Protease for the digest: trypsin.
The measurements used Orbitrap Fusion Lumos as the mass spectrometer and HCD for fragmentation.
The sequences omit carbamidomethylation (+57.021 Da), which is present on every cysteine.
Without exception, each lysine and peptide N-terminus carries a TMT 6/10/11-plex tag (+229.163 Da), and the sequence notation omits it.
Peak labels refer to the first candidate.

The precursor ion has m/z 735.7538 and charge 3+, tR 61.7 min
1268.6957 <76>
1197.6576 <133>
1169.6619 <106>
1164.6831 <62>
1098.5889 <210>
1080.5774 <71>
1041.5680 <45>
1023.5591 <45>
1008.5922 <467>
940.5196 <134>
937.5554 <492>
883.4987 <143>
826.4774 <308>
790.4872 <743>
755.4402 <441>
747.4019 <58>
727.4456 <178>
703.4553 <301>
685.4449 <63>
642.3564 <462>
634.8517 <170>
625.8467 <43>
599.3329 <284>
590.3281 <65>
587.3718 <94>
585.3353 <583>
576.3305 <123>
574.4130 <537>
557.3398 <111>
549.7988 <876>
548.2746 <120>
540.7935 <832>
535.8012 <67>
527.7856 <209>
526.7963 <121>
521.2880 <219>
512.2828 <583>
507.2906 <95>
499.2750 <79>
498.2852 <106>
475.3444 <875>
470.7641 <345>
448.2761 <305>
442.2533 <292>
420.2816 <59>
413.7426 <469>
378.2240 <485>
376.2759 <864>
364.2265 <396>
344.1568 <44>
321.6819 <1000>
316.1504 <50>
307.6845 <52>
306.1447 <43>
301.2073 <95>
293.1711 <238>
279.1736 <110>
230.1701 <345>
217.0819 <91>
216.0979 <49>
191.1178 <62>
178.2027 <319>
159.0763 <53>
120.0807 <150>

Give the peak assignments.
321.6819 -> b4^2, 549.7988 -> b10^2, 475.3444 -> y2, 376.2759 -> y1, 540.7935 -> b10-18^2, 790.4872 -> y5, 512.2828 -> b9-18^2, 585.3353 -> b3, 574.4130 -> y3, 937.5554 -> y6, 378.2240 -> b5^2, 413.7426 -> b6^2, 1008.5922 -> y7, 642.3564 -> b4, 755.4402 -> b5, 230.1701 -> tag ion, 470.7641 -> b8^2, 826.4774 -> b6, 448.2761 -> b2, 703.4553 -> y4, 442.2533 -> b7^2, 599.3329 -> b11^2, 293.1711 -> b3^2, 521.2880 -> b9^2, 1098.5889 -> b10, 727.4456 -> a5, 634.8517 -> b12^2, 120.0807 -> F immonium, 883.4987 -> b7, 940.5196 -> b8, 1197.6576 -> b11, 557.3398 -> a3, 1169.6619 -> a11, 301.2073 -> b1, 217.0819 -> int(SE), 1268.6957 -> b12, 1080.5774 -> b10-18, 590.3281 -> b11-18^2, 685.4449 -> y4-18, 1164.6831 -> y9, 420.2816 -> a2, 159.0763 -> int(GT), 316.1504 -> int(SEV), 216.0979 -> int(GGT), 1023.5591 -> b9-18, 1041.5680 -> b9, 306.1447 -> int(AFS), 625.8467 -> b12-18^2

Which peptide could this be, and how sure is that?
1. AFHGLAGGTGVAFSEVVK, 0.99

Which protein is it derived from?
Xylulose kinase (Xylb, Q3TNA1), residues 492 to 509.

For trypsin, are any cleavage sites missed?
Zero missed sites.

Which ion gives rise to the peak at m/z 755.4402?
The annotation at m/z 755.4402 is b5, which stands for the first 5 residues (AFHGL), charge 1+.

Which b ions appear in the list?
b1, b2, b3, b4, b5, b6, b7, b8, b9, b10, b11 and b12.